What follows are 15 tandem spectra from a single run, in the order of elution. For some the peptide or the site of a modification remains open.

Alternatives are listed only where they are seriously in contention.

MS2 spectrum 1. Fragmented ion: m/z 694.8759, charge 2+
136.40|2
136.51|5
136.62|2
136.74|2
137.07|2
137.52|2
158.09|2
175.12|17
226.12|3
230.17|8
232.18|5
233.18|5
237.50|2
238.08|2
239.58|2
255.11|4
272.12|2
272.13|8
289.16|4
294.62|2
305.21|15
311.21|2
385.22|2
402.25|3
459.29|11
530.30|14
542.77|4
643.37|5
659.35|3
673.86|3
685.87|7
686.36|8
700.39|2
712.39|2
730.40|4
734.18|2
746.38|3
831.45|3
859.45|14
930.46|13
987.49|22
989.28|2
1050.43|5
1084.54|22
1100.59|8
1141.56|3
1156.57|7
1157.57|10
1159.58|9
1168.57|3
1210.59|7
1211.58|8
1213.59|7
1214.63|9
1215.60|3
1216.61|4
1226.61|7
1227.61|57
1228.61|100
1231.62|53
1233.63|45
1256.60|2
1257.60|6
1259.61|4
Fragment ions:
158.09 y1-NH3
175.12 y1
272.12 internal PSS
272.13 y2-NH3
289.16 y2
305.21 whole tag
385.22 y3-NH3
402.25 y3
459.29 b2
530.30 y4
643.37 b4
659.35 y5
685.87 precursor-H2O++
686.36 precursor-NH3++
712.39 b5-H2O
730.40 b5
746.38 y6
831.45 a6
859.45 b6
930.46 y8
1100.59 b8
1214.63 b9
Likeliest peptide: [+304.2071]-PGPSSEQLNR, 99%
PTMs: a TMTpro tag on the N-terminus
Formula: C52[13C]7H98N16[15N]2O20
Calculated mass: 1387.7380 Da
Protein match: Mitochondrial outer membrane protein SLC25A46 (Slc25a46, Q9CQS4)
Neutral mass: 1387.737 Da

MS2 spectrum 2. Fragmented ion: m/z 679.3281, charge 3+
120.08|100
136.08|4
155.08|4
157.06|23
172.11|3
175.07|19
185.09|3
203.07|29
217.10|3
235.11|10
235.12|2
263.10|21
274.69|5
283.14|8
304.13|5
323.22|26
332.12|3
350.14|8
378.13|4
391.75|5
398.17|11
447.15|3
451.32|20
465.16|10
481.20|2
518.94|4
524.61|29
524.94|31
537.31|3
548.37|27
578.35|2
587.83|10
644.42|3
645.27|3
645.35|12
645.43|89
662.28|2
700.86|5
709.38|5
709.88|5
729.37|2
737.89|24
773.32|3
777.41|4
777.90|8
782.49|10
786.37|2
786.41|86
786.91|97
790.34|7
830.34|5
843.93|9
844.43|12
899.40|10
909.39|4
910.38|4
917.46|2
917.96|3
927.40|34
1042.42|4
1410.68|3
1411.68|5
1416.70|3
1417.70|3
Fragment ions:
120.08 imm. F
136.08 imm. Y
155.08 internal PG
175.07 a2
203.07 b2
235.11 internal DF-CO
235.12 internal HP
263.10 internal DF
274.69 y2++
283.14 internal PGQ
323.22 y3++
332.12 b3-H2O
350.14 b3
378.13 internal DFD
391.75 y4++
398.17 internal DPGQ
447.15 b4-H2O
451.32 y1
465.16 b4
537.31 y6++
548.37 y2
587.83 y7++
645.43 y3
662.28 internal PGQDTY
700.86 y9-NH3++
709.38 y9++
709.88 y9++ M+1
729.37 y10-NH3++
737.89 y10++
777.41 y11-H2O++
777.90 y11-NH3++
782.49 y4
786.41 y11++
786.91 y11++ M+1
843.93 y12++
844.43 y12++ M+1
917.46 y13++
917.96 y13++ M+1
Likeliest peptide: SDFDPGQDTYQHPPK[+304.2071], 99%
PTMs: a TMTpro tag on K15
Formula: C84[13C]7H131N21[15N]2O30
Calculated mass: 2034.9608 Da
Protein match: Aconitate hydratase, mitochondrial (Aco2, Q99KI0)
Neutral mass: 2034.962 Da

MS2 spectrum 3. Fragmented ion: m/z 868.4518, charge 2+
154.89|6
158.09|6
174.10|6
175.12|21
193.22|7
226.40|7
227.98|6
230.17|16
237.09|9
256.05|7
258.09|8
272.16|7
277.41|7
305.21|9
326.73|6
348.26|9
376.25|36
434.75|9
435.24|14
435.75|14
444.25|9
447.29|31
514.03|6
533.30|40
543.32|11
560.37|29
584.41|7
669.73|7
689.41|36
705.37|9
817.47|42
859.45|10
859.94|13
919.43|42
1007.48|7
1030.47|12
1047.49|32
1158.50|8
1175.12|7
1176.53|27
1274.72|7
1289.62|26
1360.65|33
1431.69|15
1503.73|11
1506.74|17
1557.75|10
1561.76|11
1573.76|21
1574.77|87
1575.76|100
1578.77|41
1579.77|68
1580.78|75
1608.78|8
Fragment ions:
158.09 y1-NH3
175.12 y1
258.09 internal PC[+57.0215]
305.21 whole tag
348.26 a1
376.25 b1
447.29 b2
533.30 y5
560.37 b3
689.41 b4
817.47 b5
859.45 precursor-H2O++
859.94 precursor-NH3++
919.43 y8
1030.47 y9-NH3
1047.49 y9
1176.53 y10
1289.62 y11
1360.65 y12
Likeliest peptide: [+304.2071]-AALEQPC[+57.0215]EGSLTR, 99%
PTMs: a TMTpro tag on the N-terminus and carbamidomethylation on C7
Formula: C66[13C]7H123N19[15N]2O25S
Calculated mass: 1734.8895 Da
Protein match: Complexin-2 (Cplx2, P84086)
Neutral mass: 1734.889 Da

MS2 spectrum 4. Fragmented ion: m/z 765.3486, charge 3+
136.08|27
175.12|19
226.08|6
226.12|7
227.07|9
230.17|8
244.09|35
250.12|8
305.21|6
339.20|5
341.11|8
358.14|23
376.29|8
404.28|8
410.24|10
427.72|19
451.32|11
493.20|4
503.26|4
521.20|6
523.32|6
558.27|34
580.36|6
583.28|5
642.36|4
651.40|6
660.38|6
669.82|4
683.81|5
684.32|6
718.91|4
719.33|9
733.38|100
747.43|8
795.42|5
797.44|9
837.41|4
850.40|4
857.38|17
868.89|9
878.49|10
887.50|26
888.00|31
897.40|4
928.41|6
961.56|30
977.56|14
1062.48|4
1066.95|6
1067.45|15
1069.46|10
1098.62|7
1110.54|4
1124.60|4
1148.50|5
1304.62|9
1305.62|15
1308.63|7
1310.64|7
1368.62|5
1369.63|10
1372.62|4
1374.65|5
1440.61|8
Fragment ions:
136.08 imm. Y
175.12 y1
305.21 whole tag
427.72 b4++
558.27 y4
683.81 b8++
684.32 b8++ M+1
719.33 b9++
837.41 b4-NH3
857.38 y7
868.89 b12++
897.40 b13++
928.41 y8
1148.50 y10
1440.61 y12
Likeliest peptide: [+304.2071]-YRDN[+0.9840]YEGYAPSDGYYR, 85%
PTMs: a TMTpro tag on the N-terminus and deamidation on N4
Formula: C97[13C]7H141N23[15N]2O34
Calculated mass: 2293.0248 Da
Protein match: Synaptic vesicle glycoprotein 2B (Sv2b, Q8BG39)
Neutral mass: 2293.024 Da

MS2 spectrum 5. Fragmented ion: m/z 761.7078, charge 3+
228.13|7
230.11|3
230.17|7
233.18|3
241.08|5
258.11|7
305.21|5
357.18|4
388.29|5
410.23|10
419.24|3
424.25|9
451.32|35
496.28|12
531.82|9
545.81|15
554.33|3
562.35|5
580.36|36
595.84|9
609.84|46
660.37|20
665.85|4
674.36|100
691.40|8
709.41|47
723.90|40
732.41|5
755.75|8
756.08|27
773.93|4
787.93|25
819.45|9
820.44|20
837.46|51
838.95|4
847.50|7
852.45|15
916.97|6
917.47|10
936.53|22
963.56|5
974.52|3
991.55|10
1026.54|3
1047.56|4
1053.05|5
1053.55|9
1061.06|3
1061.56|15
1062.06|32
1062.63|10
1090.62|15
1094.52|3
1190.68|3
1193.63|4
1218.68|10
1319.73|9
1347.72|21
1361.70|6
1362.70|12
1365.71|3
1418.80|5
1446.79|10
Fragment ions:
305.21 whole tag
424.25 b5++
451.32 y1
562.35 y2-H2O
580.36 y2
847.50 b5
Likeliest peptide: [+304.2071]-RTSPTAYC[+57.0215]DC[+57.0215]WEK[+304.2071] at M+1, 45%
Neutral mass: 2282.102 Da (M+1 peak)

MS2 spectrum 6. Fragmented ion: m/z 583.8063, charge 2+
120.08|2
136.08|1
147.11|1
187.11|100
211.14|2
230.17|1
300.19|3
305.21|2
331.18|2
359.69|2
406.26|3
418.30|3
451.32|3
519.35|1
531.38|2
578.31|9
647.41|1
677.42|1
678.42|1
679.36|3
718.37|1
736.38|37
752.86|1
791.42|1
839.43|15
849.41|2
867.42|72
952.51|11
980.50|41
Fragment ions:
187.11 y2
211.14 internal LP
300.19 y3
305.21 whole tag
406.26 b1
578.31 b3
679.36 b4
718.37 b5-H2O
736.38 b5
839.43 a6
849.41 b6-H2O
867.42 b6
952.51 a7
980.50 b7
Likeliest peptide: [+304.2071]-TGDTGMLPA, 99%
PTMs: a TMTpro tag on the N-terminus
Formula: C43[13C]7H84N10[15N]2O17S
Calculated mass: 1165.5974 Da
Protein match: LIM and SH3 domain protein 1 (Lasp1, Q61792)
Neutral mass: 1165.598 Da

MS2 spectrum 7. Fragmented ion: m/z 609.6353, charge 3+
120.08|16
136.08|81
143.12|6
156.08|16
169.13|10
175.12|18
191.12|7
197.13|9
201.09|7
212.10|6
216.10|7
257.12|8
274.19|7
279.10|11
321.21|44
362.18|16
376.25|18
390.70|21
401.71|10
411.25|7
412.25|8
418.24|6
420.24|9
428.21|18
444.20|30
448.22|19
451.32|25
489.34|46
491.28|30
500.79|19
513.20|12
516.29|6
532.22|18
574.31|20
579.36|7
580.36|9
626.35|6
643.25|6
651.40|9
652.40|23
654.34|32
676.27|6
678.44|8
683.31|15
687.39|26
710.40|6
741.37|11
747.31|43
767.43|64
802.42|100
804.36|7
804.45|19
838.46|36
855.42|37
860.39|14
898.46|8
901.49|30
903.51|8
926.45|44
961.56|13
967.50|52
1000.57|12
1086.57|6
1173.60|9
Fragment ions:
136.08 imm. Y
156.08 y1
257.12 y2
376.25 b1
489.34 b2
532.22 y4
643.25 y5-NH3
652.40 b3
683.31 y6-CH4SO
747.31 y6
767.43 b4
838.46 b5
860.39 y7
967.50 b6
Likeliest peptide: [+304.2071]-ALYDAELSQM[+15.9949]QTH, 99%
PTMs: a TMTpro tag on the N-terminus and oxidation on M10
Formula: C72[13C]7H124N18[15N]2O27S
Calculated mass: 1825.8841 Da
Neutral mass: 1825.884 Da

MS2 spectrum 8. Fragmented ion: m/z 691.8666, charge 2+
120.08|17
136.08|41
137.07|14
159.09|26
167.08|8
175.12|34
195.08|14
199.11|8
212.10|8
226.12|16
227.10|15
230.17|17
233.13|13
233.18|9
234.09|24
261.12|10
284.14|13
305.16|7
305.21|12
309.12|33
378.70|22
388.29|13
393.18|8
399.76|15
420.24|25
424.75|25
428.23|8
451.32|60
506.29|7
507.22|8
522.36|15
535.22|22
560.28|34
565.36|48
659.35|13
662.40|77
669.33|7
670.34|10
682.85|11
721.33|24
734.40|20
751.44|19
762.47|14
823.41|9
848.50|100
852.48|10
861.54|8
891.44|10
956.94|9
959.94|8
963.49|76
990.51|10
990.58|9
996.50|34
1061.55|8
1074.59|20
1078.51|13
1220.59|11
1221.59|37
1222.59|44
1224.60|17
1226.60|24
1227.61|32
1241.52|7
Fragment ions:
120.08 imm. F
175.12 y1
305.16 y2-NH3
305.21 whole tag
420.24 b1
662.40 y6
682.85 precursor-H2O++
721.33 b4
891.44 b6
963.49 y9
990.51 b7
1061.55 b8
Likeliest peptide: [+304.2071]-N[+0.9840]GEDLGVAFR, 99%
PTMs: a TMTpro tag on the N-terminus and deamidation on N1
Formula: C54[13C]7H96N14[15N]2O20
Calculated mass: 1381.7162 Da
Protein match: Heterogeneous nuclear ribonucleoprotein U-like protein 2 (Hnrnpul2, Q00PI9)
Neutral mass: 1381.719 Da

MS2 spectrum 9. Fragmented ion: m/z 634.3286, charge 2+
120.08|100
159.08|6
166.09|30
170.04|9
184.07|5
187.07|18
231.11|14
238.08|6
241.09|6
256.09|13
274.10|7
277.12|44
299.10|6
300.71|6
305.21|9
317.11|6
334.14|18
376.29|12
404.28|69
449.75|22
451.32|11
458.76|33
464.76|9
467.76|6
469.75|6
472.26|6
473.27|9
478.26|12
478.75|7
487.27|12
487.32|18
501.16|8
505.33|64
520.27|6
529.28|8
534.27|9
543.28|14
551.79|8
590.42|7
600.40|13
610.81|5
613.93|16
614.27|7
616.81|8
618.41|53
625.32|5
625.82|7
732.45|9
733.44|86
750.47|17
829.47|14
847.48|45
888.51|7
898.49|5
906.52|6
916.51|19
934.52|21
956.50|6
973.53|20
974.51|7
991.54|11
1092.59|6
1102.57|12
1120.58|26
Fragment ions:
120.08 imm. F
159.08 internal GE-CO
166.09 y1
184.07 internal NS[-18.0106]
187.07 internal GE
238.08 internal S[-18.0106]GE-H2O
241.09 internal NS[-18.0106]G
256.09 internal S[-18.0106]GE
277.12 y2-H2O
299.10 internal DNS[-18.0106]
305.21 whole tag
334.14 y3-H2O
376.29 a1
404.28 b1
487.32 b2-H2O
505.33 b2
590.42 a3
600.40 b3-H2O
618.41 b3
625.32 precursor-H2O++
625.82 precursor-NH3++
733.44 b4
829.47 b5-H2O
847.48 b5
888.51 a6
898.49 b6-H2O
916.51 b6
956.50 b7-NH3
973.53 b7
1102.57 b8
Likeliest peptide: [+304.2071]-VTLDNS[-18.0106]GEF, 60%; alternatively [+304.2071]-VTLDNSGE[-18.0106]F, 25%
The site of the modification is ambiguous.
Protein match: Endonuclease domain-containing 1 protein (Endod1, Q8C522)
Neutral mass: 1266.643 Da

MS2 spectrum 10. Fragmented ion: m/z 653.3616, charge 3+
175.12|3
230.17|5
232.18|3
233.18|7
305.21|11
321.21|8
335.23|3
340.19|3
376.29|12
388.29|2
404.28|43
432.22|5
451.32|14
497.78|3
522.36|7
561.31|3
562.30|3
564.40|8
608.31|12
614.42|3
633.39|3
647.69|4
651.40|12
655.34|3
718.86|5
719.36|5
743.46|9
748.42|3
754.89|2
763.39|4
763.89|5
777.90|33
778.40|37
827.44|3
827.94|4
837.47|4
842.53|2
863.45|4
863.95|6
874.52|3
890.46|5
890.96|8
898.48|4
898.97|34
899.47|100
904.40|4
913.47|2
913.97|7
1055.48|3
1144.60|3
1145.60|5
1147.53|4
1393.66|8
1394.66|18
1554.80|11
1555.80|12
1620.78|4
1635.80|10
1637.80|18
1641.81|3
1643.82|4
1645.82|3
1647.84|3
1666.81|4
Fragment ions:
305.21 whole tag
340.19 internal PLE
376.29 a1
404.28 b1
451.32 y1
522.36 y2
608.31 y8++
614.42 b3
633.39 y3-H2O
647.69 precursor-NH3+++
651.40 y3
743.46 b4
748.42 y4-H2O
777.90 y11++
778.40 y11++ M+1
837.47 y5
842.53 b5
1554.80 y11
1555.80 y11 M+1
Likeliest peptide: [+304.2071]-VPLEVQEADEAK[+304.2071] with a sodium ion in place of a proton (+21.982 Da); the site is not settled, 90%
Protein match: Valine--tRNA ligase (Vars1, Q9Z1Q9)
Neutral mass: 1957.063 Da

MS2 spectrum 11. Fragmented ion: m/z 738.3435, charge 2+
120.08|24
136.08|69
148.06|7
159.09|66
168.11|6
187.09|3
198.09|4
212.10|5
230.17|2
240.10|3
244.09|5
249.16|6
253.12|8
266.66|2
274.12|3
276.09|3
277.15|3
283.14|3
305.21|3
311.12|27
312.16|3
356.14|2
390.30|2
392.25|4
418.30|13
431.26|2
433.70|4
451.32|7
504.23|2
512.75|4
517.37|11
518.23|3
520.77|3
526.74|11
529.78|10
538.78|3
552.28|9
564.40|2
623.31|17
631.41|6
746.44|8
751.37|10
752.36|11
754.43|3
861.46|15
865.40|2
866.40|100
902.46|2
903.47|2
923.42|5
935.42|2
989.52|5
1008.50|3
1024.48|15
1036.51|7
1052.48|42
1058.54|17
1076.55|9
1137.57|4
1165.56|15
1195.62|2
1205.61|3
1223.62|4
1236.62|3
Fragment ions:
136.08 imm. Y
148.06 y1
159.09 imm. W
244.09 internal QN[+0.9840]
249.16 internal IY-CO
277.15 internal IY
305.21 whole tag
311.12 y2
392.25 b1
552.28 b2
623.31 b3
751.37 b4
866.40 b5
1024.48 a6
1052.48 b6
1137.57 a7
1165.56 b7
Likeliest peptide: [+304.2071]-SC[+57.0215]AQN[+0.9840]WIYE, 90%; alternatively [+304.2071]-SC[+57.0215]AQ[+0.9840]NWIYE, 10%
The site of the modification is ambiguous.
PTMs: a TMTpro tag on the N-terminus, carbamidomethylation on C2 and deamidation on N5
Formula: C59[13C]7H95N13[15N]2O21S
Calculated mass: 1474.6723 Da
Protein match: Nucleoside diphosphate kinase A (Nme1, P15532)
Neutral mass: 1474.672 Da

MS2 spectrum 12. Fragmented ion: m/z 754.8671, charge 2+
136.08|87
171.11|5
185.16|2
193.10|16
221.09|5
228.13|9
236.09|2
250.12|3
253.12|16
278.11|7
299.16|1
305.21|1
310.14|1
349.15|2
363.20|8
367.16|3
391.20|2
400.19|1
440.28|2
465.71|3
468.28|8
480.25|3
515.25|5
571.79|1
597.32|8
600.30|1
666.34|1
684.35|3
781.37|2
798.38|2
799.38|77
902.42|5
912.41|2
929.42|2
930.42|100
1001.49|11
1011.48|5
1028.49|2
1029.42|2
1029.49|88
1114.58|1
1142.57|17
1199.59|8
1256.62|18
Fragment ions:
136.08 imm. Y
171.11 internal IG
193.10 internal GY-CO
221.09 internal GY
228.13 internal IGG
253.12 y2
278.11 internal GGY
305.21 whole tag
310.14 y3
349.15 y4-H2O
367.16 y4
391.20 internal IGGY
440.28 a1
468.28 b1
480.25 y5
597.32 b2
666.34 b3-H2O
684.35 b3
781.37 b4-H2O
799.38 b4
902.42 a5
912.41 y9
930.42 b5
1001.49 a6
1011.48 b6-H2O
1029.49 b6
1114.58 a7
1142.57 b7
1199.59 b8
1256.62 b9
Likeliest peptide: [+304.2071]-YESDMVIGGYA, 99%
PTMs: a TMTpro tag on the N-terminus
Formula: C61[13C]7H102N12[15N]2O22S
Calculated mass: 1507.7189 Da
Protein match: Leucine-rich PPR motif-containing protein, mitochondrial (Lrpprc, Q6PB66)
Neutral mass: 1507.720 Da

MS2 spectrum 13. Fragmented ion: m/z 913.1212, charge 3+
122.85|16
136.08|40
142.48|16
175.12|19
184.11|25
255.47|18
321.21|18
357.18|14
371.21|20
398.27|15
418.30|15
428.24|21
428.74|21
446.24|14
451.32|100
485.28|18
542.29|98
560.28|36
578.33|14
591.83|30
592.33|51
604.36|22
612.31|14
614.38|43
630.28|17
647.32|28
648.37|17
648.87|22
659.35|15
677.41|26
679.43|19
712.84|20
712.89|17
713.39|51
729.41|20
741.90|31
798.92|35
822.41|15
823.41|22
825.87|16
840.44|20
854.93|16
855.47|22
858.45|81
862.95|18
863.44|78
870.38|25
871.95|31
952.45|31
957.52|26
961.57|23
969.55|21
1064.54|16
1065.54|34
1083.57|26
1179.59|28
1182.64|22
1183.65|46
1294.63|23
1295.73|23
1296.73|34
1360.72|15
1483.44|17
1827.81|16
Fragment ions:
136.08 imm. Y
357.18 internal ELN
451.32 y1
614.38 y2
729.41 y3
823.41 b5
840.44 y4-H2O
858.45 y4
952.45 b6
957.52 y5
1065.54 b7
1179.59 b8
Likeliest peptide: [+304.2071]-TSQN[+0.9840]SELNNMQDLVEDYK[+304.2071], 90%; alternatively [+304.2071]-TSQ[+0.9840]NSELNNMQDLVEDYK[+304.2071], 10%
The site of the modification is ambiguous.
PTMs: a TMTpro tag on the N-terminus, deamidation on N4 and a TMTpro tag on K18
Formula: C103[13C]14H187N25[15N]4O43S
Calculated mass: 2736.3409 Da
Protein match: Keratin, type II cytoskeletal 2 epidermal (KRT2, P35908)
Neutral mass: 2736.342 Da

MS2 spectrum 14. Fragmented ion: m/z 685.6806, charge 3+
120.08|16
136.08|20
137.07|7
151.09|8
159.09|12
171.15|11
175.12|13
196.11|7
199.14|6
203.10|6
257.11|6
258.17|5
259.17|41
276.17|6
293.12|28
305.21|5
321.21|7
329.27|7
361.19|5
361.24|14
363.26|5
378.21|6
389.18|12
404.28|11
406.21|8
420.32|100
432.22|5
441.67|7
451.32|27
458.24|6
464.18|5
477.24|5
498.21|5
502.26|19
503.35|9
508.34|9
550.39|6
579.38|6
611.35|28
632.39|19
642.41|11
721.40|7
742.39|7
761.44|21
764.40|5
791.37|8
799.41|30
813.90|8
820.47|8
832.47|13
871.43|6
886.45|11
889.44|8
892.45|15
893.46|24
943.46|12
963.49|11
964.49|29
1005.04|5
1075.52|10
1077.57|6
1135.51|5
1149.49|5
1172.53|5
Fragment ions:
175.12 y1
305.21 whole tag
721.40 b4
791.37 y6
820.47 b5
1135.51 y9
Likeliest peptide: [+304.2071]-DLSTVVSQELEC[+57.0215]VDR at M+1, 25%; alternatively [+304.2071]-DLSTVVSQ[+0.9840]ELEC[+57.0215]VDR, 20%
Either deamidation, or the instrument picked a heavier isotope.
Neutral mass: 2054.020 Da (M+1 peak)

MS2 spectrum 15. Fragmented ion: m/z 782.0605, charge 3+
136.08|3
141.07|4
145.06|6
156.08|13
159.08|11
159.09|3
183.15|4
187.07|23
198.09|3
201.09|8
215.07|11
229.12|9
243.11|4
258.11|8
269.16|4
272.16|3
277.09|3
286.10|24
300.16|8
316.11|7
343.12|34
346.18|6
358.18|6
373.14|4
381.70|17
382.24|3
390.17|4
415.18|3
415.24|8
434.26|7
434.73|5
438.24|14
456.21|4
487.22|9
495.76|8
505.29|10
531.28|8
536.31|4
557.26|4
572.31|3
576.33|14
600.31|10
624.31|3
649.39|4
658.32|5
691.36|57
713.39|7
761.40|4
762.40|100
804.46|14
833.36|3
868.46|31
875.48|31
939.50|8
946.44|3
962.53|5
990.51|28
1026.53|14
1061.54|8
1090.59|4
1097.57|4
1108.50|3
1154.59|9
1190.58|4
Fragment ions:
141.07 internal AS-H2O
156.08 y1
159.08 internal AS
187.07 internal AD
201.09 internal AE
229.12 internal ID
258.11 internal AAD
269.16 y2
277.09 internal M[+15.9949]E
300.16 internal DAI
316.11 internal DAE
358.18 internal PLM[+15.9949]
373.14 internal DAEG
382.24 y3
390.17 internal LM[+15.9949]E
415.18 internal DAID
434.26 b1
434.73 y7++
487.22 internal PLM[+15.9949]E
505.29 b2
576.33 b3
600.31 internal PLM[+15.9949]EL
658.32 y5
691.36 b4
713.39 internal PLM[+15.9949]ELL
762.40 b5
804.46 y7-CH4SO
868.46 y7
875.48 b6
939.50 y8
962.53 y9-CH4SO
990.51 b7
1026.53 y9
1061.54 b8
1090.59 y11-CH4SO
1097.57 y10
1154.59 y11
1190.58 b9
Likeliest peptide: [+304.2071]-EAADAIDAEGASAPLM[+15.9949]ELLH, 99%
PTMs: a TMTpro tag on the N-terminus and oxidation on M16
Formula: C94[13C]7H163N23[15N]2O36S
Calculated mass: 2343.1589 Da
Protein match: Junction plakoglobin (Jup, Q02257)
Neutral mass: 2343.160 Da

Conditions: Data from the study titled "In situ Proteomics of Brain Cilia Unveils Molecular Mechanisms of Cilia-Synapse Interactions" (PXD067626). The specimen is from Mus musculus. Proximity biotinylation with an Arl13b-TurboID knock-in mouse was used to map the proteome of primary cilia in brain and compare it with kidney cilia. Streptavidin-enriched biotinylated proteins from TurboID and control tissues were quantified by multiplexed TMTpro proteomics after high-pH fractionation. Protein digestion was performed with trypsin. Note that fragmentation was by HCD.